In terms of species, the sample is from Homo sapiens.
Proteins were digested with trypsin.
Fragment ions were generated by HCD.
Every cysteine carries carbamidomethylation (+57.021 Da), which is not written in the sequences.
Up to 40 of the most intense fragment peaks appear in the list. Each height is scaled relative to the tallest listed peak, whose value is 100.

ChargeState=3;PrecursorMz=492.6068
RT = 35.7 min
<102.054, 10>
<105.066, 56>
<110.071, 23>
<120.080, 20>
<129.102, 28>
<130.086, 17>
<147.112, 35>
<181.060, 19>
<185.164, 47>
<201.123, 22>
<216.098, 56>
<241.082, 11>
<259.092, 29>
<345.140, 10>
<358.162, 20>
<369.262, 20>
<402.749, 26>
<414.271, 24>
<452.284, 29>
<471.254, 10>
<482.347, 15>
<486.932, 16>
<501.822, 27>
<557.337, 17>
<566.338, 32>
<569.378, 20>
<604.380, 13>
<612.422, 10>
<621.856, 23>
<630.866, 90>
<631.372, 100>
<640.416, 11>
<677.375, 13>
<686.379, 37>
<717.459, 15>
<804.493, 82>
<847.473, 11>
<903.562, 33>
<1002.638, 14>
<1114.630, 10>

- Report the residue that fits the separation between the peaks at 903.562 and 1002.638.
  Gap of 99.076 observed, consistent with residue mass 99.068 for valine (V).

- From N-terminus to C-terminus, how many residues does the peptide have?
  13 residues.

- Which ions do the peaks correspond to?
  y1 +K 147.112, y5 604.380, y6 +L 717.459, y7 +S 804.493, y7^2 402.749, y8 +V 903.562, y8^2 452.284, y9 +V 1002.638, y9^2 501.822, y10^2 +E 566.338, y11^2 +E 630.866, b2 +SQ 216.098, b3 +E 345.140, y1-H2O 129.102, y1-NH3 130.086, y10-NH3 1114.630, y10-H2O^2 557.337, y11-H2O^2 621.856, y12-NH3^2 686.379, precursor-NH3^3 486.932, int. SL 201.123, int. EE-H2O 241.082, int. EE 259.092, int. EEV 358.162, immonium E 102.054, y11^2 isotope 631.372

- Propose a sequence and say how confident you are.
  1. SQEEVVSLLRSTK	0.99

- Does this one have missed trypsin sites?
  1 skipped, after R10.

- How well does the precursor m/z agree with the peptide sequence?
  The error is -0.4 ppm, given a calculated m/z of 492.6070.

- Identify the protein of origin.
  Partitioning defective 3 homolog (PARD3, Q8TEW0), residues 523 to 535.